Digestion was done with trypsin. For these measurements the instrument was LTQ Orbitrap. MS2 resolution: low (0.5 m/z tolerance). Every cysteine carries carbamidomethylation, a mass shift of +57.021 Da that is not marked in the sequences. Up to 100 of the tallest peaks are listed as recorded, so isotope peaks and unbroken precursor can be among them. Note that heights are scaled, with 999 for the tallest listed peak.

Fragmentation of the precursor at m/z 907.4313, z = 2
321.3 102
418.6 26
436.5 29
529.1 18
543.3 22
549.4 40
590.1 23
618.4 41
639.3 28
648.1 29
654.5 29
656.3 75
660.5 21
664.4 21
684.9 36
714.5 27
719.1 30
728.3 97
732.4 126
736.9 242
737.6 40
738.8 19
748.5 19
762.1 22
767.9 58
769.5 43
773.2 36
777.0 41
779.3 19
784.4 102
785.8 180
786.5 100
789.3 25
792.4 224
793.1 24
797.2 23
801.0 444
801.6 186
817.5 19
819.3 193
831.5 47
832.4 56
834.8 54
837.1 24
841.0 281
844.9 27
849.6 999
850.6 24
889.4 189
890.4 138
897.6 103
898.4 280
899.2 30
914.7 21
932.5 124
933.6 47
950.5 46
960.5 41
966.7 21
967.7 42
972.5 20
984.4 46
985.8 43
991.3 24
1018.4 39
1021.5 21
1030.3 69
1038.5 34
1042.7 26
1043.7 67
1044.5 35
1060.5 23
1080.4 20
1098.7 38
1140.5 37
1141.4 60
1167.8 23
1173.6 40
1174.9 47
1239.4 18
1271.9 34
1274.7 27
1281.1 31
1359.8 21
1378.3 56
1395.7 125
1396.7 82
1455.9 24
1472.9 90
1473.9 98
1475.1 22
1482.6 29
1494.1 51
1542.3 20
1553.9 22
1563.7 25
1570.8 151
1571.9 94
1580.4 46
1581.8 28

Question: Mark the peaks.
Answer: 321.3 -> y3 +SSK; 549.4 -> y5 +ID; 1030.3 -> y10; 1473.9 -> y14; 1570.8 -> y15 +P; 849.6 -> y16^2 +K; 543.3 -> b5; 656.3 -> b6 +L; 784.4 -> b7 +Q; 897.6 -> b8 +L; 1098.7 -> b11 +SGG; 618.4 -> y6-H3PO4; 732.4 -> y8-H3PO4; 819.3 -> y9-H3PO4; 932.5 -> y10-H3PO4; 1060.5 -> y11-H3PO4; 1140.5 -> y11-H2O; 1141.4 -> y11-NH3; 1173.6 -> y12-H3PO4; 1274.7 -> y13-H3PO4; 728.3 -> y14-H2O^2; 1472.9 -> y15-H3PO4; 736.9 -> y15-H3PO4^2; 801.0 -> y16-H3PO4^2; 841.0 -> y16-H2O^2; 639.3 -> b6-NH3; 967.7 -> b9-NH3; 1167.8 -> b12-H3PO4; 1395.7 -> b14-H3PO4; 1563.7 -> b15-NH3; 785.8 -> y15^2 or b16-H3PO4^2; 898.4 -> precursor-H2O^2; 933.6 -> y10-H3PO4 M+1; 1396.7 -> b14-H3PO4 M+1; 1571.9 -> y15 M+1

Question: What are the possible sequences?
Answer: DKPTTLQLSGGS[+79.9663]IDSSK
Match probability: 95%